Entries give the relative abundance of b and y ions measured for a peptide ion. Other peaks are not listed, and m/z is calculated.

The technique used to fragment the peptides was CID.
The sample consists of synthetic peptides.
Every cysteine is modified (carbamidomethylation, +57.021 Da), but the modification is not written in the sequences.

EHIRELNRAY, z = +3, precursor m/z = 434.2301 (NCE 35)
mz 134.058 intensity 1 [b(2)++]
mz 182.081 intensity 28 [y(1)]
mz 190.600 intensity 1 [b(3)++]
mz 205.113 intensity 1 [y(3)++]
mz 253.118 intensity 8 [y(2)]
mz 262.135 intensity 2 [y(4)++]
mz 267.109 intensity 9 [b(2)]
mz 333.172 intensity 4 [b(5)++]
mz 380.193 intensity 19 [b(3)]
mz 383.198 intensity 7 [y(6)++]
mz 389.714 intensity 8 [b(6)++]
mz 409.219 intensity 7 [y(3)]
mz 446.735 intensity 3 [b(7)++]
mz 461.249 intensity 96 [y(7)++]
mz 517.791 intensity 100 [y(8)++]
mz 523.262 intensity 71 [y(4)]
mz 524.786 intensity 2 [b(8)++]
mz 536.294 intensity 2 [b(4)]
mz 560.305 intensity 60 [b(9)++]
mz 586.320 intensity 4 [y(9)++]
mz 636.346 intensity 5 [y(5)]
mz 665.337 intensity 1 [b(5)]
mz 765.389 intensity 3 [y(6)]
mz 778.421 intensity 1 [b(6)]

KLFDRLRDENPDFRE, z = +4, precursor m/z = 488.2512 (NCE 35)
mz 148.060 intensity 1 [y(1)]
mz 195.131 intensity 1 [b(3)++]
mz 220.799 intensity 1 [b(5)+++]
mz 226.119 intensity 1 [y(3)++]
mz 242.186 intensity 1 [b(2)]
mz 252.644 intensity 1 [b(4)++]
mz 258.494 intensity 1 [b(6)+++]
mz 304.162 intensity 2 [y(2)]
mz 310.527 intensity 1 [b(7)+++]
mz 330.695 intensity 1 [b(5)++]
mz 332.158 intensity 58 [y(5)++]
mz 348.870 intensity 6 [b(8)+++]
mz 389.180 intensity 1 [y(6)++]
mz 389.255 intensity 1 [b(3)]
mz 391.884 intensity 4 [b(9)+++]
mz 393.179 intensity 1 [y(9)+++]
mz 429.898 intensity 6 [b(10)+++]
mz 430.874 intensity 1 [y(10)+++]
mz 451.230 intensity 81 [y(3)]
mz 462.249 intensity 2 [b(11)+++]
mz 465.288 intensity 2 [b(7)++]
mz 482.908 intensity 10 [y(11)+++]
mz 500.592 intensity 25 [b(12)+++]
mz 504.282 intensity 3 [b(4)]
mz 521.250 intensity 2 [y(12)+++]
mz 522.801 intensity 2 [b(8)++]
mz 549.614 intensity 1 [b(13)+++]
mz 566.257 intensity 13 [y(4)]
mz 570.273 intensity 100 [y(13)+++]
mz 587.322 intensity 2 [b(9)++]
mz 589.265 intensity 2 [y(9)++]
mz 644.344 intensity 22 [b(10)++]
mz 645.807 intensity 8 [y(10)++]
mz 663.310 intensity 17 [y(5)]
mz 723.858 intensity 1 [y(11)++]
mz 750.384 intensity 1 [b(12)++]
mz 773.467 intensity 1 [b(6)]
mz 777.353 intensity 3 [y(6)]
mz 823.918 intensity 1 [b(13)++]
mz 906.395 intensity 6 [y(7)]
mz 1021.422 intensity 1 [y(8)]
mz 1173.637 intensity 1 [b(9)]

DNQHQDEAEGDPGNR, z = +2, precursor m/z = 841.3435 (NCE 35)
mz 289.162 intensity 1 [y(2)]
mz 346.183 intensity 1 [y(3)]
mz 358.136 intensity 1 [b(3)]
mz 408.186 intensity 1 [y(8)++]
mz 434.165 intensity 1 [b(7)++]
mz 443.236 intensity 100 [y(4)]
mz 469.684 intensity 1 [b(8)++]
mz 495.195 intensity 3 [b(4)]
mz 558.263 intensity 1 [y(5)]
mz 615.284 intensity 6 [y(6)]
mz 620.229 intensity 1 [b(11)++]
mz 623.253 intensity 4 [b(5)]
mz 662.779 intensity 5 [y(12)++]
mz 697.266 intensity 1 [b(13)++]
mz 726.809 intensity 1 [y(13)++]
mz 738.280 intensity 6 [b(6)]
mz 744.327 intensity 3 [y(7)]
mz 754.288 intensity 1 [b(14)++]
mz 783.830 intensity 14 [y(14)++]
mz 815.364 intensity 7 [y(8)]
mz 867.323 intensity 4 [b(7)]
mz 938.360 intensity 4 [b(8)]
mz 944.407 intensity 4 [y(9)]
mz 1059.434 intensity 9 [y(10)]
mz 1067.402 intensity 9 [b(9)]
mz 1124.424 intensity 6 [b(10)]
mz 1187.492 intensity 5 [y(11)]
mz 1239.451 intensity 78 [b(11)]
mz 1324.551 intensity 3 [y(12)]
mz 1336.504 intensity 1 [b(12)]
mz 1393.525 intensity 1 [b(13)]
mz 1452.610 intensity 1 [y(13)]
mz 1507.568 intensity 1 [b(14)]

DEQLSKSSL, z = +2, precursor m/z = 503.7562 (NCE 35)
mz 219.134 intensity 15 [y(2)]
mz 245.077 intensity 22 [b(2)]
mz 261.150 intensity 4 [y(5)++]
mz 306.166 intensity 14 [y(3)]
mz 351.177 intensity 2 [b(6)++]
mz 373.135 intensity 62 [b(3)]
mz 381.721 intensity 39 [y(7)++]
mz 394.693 intensity 6 [b(7)++]
mz 434.261 intensity 21 [y(4)]
mz 438.209 intensity 49 [b(8)++]
mz 446.243 intensity 8 [y(8)++]
mz 486.219 intensity 100 [b(4)]
mz 521.293 intensity 70 [y(5)]
mz 573.251 intensity 13 [b(5)]
mz 634.377 intensity 50 [y(6)]
mz 701.346 intensity 19 [b(6)]
mz 762.436 intensity 25 [y(7)]
mz 788.378 intensity 25 [b(7)]
mz 875.411 intensity 39 [b(8)]
mz 891.478 intensity 1 [y(8)]

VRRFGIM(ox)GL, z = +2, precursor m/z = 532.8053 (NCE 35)
mz 189.123 intensity 41 [y(2)]
mz 256.177 intensity 25 [b(2)]
mz 280.177 intensity 2 [b(4)++]
mz 308.688 intensity 8 [b(5)++]
mz 336.159 intensity 53 [y(3)]
mz 365.230 intensity 31 [b(6)++]
mz 405.221 intensity 3 [y(7)++]
mz 412.278 intensity 86 [b(3)]
mz 438.747 intensity 57 [b(7)++]
mz 449.243 intensity 17 [y(4)]
mz 467.258 intensity 100 [b(8)++]
mz 483.271 intensity 72 [y(8)++]
mz 506.264 intensity 16 [y(5)]
mz 559.346 intensity 18 [b(4)]
mz 616.368 intensity 6 [b(5)]
mz 653.333 intensity 55 [y(6)]
mz 729.452 intensity 6 [b(6)]
mz 809.434 intensity 69 [y(7)]
mz 876.487 intensity 1 [b(7)]
mz 933.509 intensity 7 [b(8)]
mz 965.535 intensity 1 [y(8)]

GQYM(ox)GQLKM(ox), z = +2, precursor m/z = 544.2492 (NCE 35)
mz 166.053 intensity 24 [y(1)]
mz 186.087 intensity 26 [b(2)]
mz 268.149 intensity 1 [y(4)++]
mz 294.148 intensity 68 [y(2)]
mz 349.151 intensity 19 [b(3)]
mz 370.177 intensity 1 [y(6)++]
mz 407.232 intensity 44 [y(3)]
mz 451.709 intensity 100 [y(7)++]
mz 461.726 intensity 7 [b(8)++]
mz 496.186 intensity 32 [b(4)]
mz 515.738 intensity 6 [y(8)++]
mz 553.208 intensity 2 [b(5)]
mz 592.312 intensity 67 [y(5)]
mz 681.266 intensity 23 [b(6)]
mz 739.348 intensity 51 [y(6)]
mz 794.350 intensity 69 [b(7)]
mz 902.411 intensity 91 [y(7)]
mz 922.445 intensity 59 [b(8)]

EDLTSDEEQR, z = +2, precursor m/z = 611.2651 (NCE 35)
mz 175.119 intensity 3 [y(1)]
mz 245.077 intensity 9 [b(2)]
mz 303.178 intensity 15 [y(2)]
mz 358.161 intensity 8 [b(3)]
mz 432.220 intensity 33 [y(3)]
mz 432.688 intensity 33 [y(7)++]
mz 459.209 intensity 13 [b(4)]
mz 489.230 intensity 18 [y(8)++]
mz 546.241 intensity 16 [b(5)]
mz 546.744 intensity 16 [y(9)++]
mz 561.263 intensity 27 [y(4)]
mz 661.268 intensity 5 [b(6)]
mz 676.290 intensity 40 [y(5)]
mz 763.322 intensity 100 [y(6)]
mz 790.310 intensity 5 [b(7)]
mz 864.369 intensity 47 [y(7)]
mz 919.353 intensity 4 [b(8)]
mz 977.453 intensity 13 [y(8)]
mz 1047.411 intensity 12 [b(9)]
mz 1092.480 intensity 2 [y(9)]

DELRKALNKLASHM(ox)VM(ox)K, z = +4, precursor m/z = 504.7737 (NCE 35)
mz 147.113 intensity 3 [y(1)]
mz 197.112 intensity 2 [y(3)++]
mz 226.442 intensity 9 [y(5)+++]
mz 238.470 intensity 3 [b(6)+++]
mz 245.077 intensity 23 [b(2)]
mz 255.452 intensity 2 [y(6)+++]
mz 270.630 intensity 4 [y(4)++]
mz 276.164 intensity 6 [b(7)+++]
mz 279.132 intensity 2 [y(7)+++]
mz 294.148 intensity 11 [y(2)]
mz 314.179 intensity 2 [b(8)+++]
mz 321.682 intensity 5 [b(5)++]
mz 339.159 intensity 22 [y(5)++]
mz 357.201 intensity 19 [b(6)++]
mz 358.161 intensity 7 [b(3)]
mz 359.525 intensity 8 [y(9)+++]
mz 382.675 intensity 12 [y(6)++]
mz 393.217 intensity 23 [y(3)]
mz 394.572 intensity 15 [b(10)+++]
mz 397.539 intensity 11 [y(10)+++]
mz 413.743 intensity 20 [b(7)++]
mz 418.194 intensity 23 [y(7)++]
mz 418.251 intensity 23 [b(11)+++]
mz 435.234 intensity 16 [y(11)+++]
mz 447.261 intensity 26 [b(12)+++]
mz 458.913 intensity 28 [y(12)+++]
mz 470.764 intensity 10 [b(8)++]
mz 474.736 intensity 44 [y(8)++]
mz 492.948 intensity 100 [b(13)+++]
mz 501.611 intensity 1 [y(13)+++]
mz 514.262 intensity 12 [b(4)]
mz 534.812 intensity 36 [b(9)++]
mz 538.783 intensity 21 [y(9)++]
mz 540.252 intensity 41 [y(4)]
mz 541.959 intensity 73 [b(14)+++]
mz 553.645 intensity 32 [y(14)+++]
mz 591.339 intensity 93 [y(15)+++]
mz 591.354 intensity 93 [b(10)++]
mz 595.805 intensity 31 [y(10)++]
mz 623.994 intensity 37 [b(16)+++]
mz 626.872 intensity 32 [b(11)++]
mz 634.354 intensity 10 [y(16)+++]
mz 642.357 intensity 58 [b(5)]
mz 652.347 intensity 30 [y(11)++]
mz 670.388 intensity 20 [b(12)++]
mz 677.311 intensity 15 [y(5)]
mz 687.865 intensity 10 [y(12)++]
mz 713.394 intensity 9 [b(6)]
mz 738.918 intensity 12 [b(13)++]
mz 751.913 intensity 5 [y(13)++]
mz 764.343 intensity 10 [y(6)]
mz 812.435 intensity 5 [b(14)++]
mz 826.478 intensity 8 [b(7)]
mz 829.963 intensity 5 [y(14)++]
mz 835.380 intensity 7 [y(7)]
mz 861.970 intensity 8 [b(15)++]
mz 886.505 intensity 1 [y(15)++]
mz 940.521 intensity 3 [b(8)]
mz 948.464 intensity 3 [y(8)]
mz 1068.616 intensity 1 [b(9)]
mz 1076.559 intensity 1 [y(9)]
mz 1181.700 intensity 1 [b(10)]

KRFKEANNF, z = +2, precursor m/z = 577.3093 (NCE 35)
mz 166.086 intensity 2 [y(1)]
mz 280.129 intensity 4 [y(2)]
mz 285.203 intensity 8 [b(2)]
mz 380.727 intensity 2 [b(6)++]
mz 394.172 intensity 4 [y(3)]
mz 432.272 intensity 7 [b(3)]
mz 437.748 intensity 13 [b(7)++]
mz 465.209 intensity 7 [y(4)]
mz 494.770 intensity 81 [b(8)++]
mz 513.262 intensity 11 [y(8)++]
mz 560.367 intensity 100 [b(4)]
mz 689.409 intensity 21 [b(5)]
mz 722.347 intensity 3 [y(6)]
mz 760.446 intensity 12 [b(6)]
mz 869.415 intensity 7 [y(7)]
mz 874.489 intensity 24 [b(7)]
mz 988.532 intensity 1 [b(8)]

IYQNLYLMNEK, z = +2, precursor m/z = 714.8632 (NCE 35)
mz 276.155 intensity 2 [y(2)]
mz 277.155 intensity 3 [b(2)]
mz 390.198 intensity 9 [y(3)]
mz 399.197 intensity 1 [y(6)++]
mz 405.213 intensity 2 [b(3)]
mz 455.739 intensity 4 [y(7)++]
mz 512.760 intensity 1 [y(8)++]
mz 519.256 intensity 4 [b(4)]
mz 521.239 intensity 11 [y(4)]
mz 576.790 intensity 10 [y(9)++]
mz 632.340 intensity 9 [b(5)]
mz 634.323 intensity 9 [y(5)]
mz 658.321 intensity 100 [y(10)++]
mz 795.404 intensity 6 [b(6)]
mz 797.386 intensity 19 [y(6)]
mz 908.488 intensity 6 [b(7)]
mz 910.470 intensity 4 [y(7)]
mz 1024.513 intensity 12 [y(8)]
mz 1039.528 intensity 6 [b(8)]
mz 1152.572 intensity 10 [y(9)]
mz 1153.571 intensity 8 [b(9)]
mz 1282.614 intensity 4 [b(10)]
mz 1315.635 intensity 2 [y(10)]

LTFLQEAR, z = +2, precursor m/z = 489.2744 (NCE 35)
mz 246.156 intensity 17 [y(2)]
mz 308.674 intensity 1 [y(5)++]
mz 362.207 intensity 12 [b(3)]
mz 375.199 intensity 26 [y(3)]
mz 382.208 intensity 1 [y(6)++]
mz 432.732 intensity 1 [y(7)++]
mz 475.292 intensity 15 [b(4)]
mz 503.257 intensity 74 [y(4)]
mz 603.350 intensity 9 [b(5)]
mz 616.341 intensity 47 [y(5)]
mz 732.393 intensity 6 [b(6)]
mz 763.410 intensity 100 [y(6)]
mz 803.430 intensity 3 [b(7)]
mz 864.457 intensity 11 [y(7)]

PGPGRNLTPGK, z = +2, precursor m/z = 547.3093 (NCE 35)
mz 155.081 intensity 1 [b(2)]
mz 204.134 intensity 12 [y(2)]
mz 233.132 intensity 3 [b(5)++]
mz 252.134 intensity 1 [b(3)]
mz 258.163 intensity 2 [y(5)++]
mz 290.154 intensity 1 [b(6)++]
mz 301.187 intensity 100 [y(3)]
mz 309.156 intensity 1 [b(4)]
mz 315.184 intensity 3 [y(6)++]
mz 393.235 intensity 2 [y(7)++]
mz 397.219 intensity 8 [b(8)++]
mz 402.235 intensity 14 [y(4)]
mz 445.746 intensity 10 [b(9)++]
mz 465.257 intensity 9 [b(5)]
mz 470.272 intensity 34 [y(9)++]
mz 474.257 intensity 15 [b(10)++]
mz 498.783 intensity 31 [y(10)++]
mz 515.319 intensity 76 [y(5)]
mz 579.300 intensity 4 [b(6)]
mz 629.362 intensity 5 [y(6)]
mz 692.384 intensity 17 [b(7)]
mz 785.463 intensity 2 [y(7)]
mz 793.432 intensity 45 [b(8)]
mz 842.484 intensity 2 [y(8)]
mz 890.484 intensity 1 [b(9)]
mz 939.537 intensity 5 [y(9)]
mz 947.506 intensity 10 [b(10)]
mz 996.559 intensity 3 [y(10)]

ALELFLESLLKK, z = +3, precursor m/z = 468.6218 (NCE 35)
mz 147.113 intensity 1 [y(1)]
mz 185.128 intensity 9 [b(2)]
mz 275.208 intensity 1 [y(2)]
mz 294.708 intensity 1 [y(5)++]
mz 314.171 intensity 1 [b(3)]
mz 359.229 intensity 1 [y(6)++]
mz 388.292 intensity 1 [y(3)]
mz 415.771 intensity 1 [y(7)++]
mz 427.255 intensity 1 [b(4)]
mz 489.305 intensity 3 [y(8)++]
mz 545.847 intensity 9 [y(9)++]
mz 574.324 intensity 1 [b(5)]
mz 588.408 intensity 1 [y(5)]
mz 610.368 intensity 100 [y(10)++]
mz 666.911 intensity 6 [y(11)++]
mz 687.408 intensity 1 [b(6)]
mz 717.451 intensity 1 [y(6)]
mz 816.450 intensity 1 [b(7)]
mz 830.535 intensity 1 [y(7)]
mz 977.603 intensity 1 [y(8)]
mz 1129.650 intensity 1 [b(10)]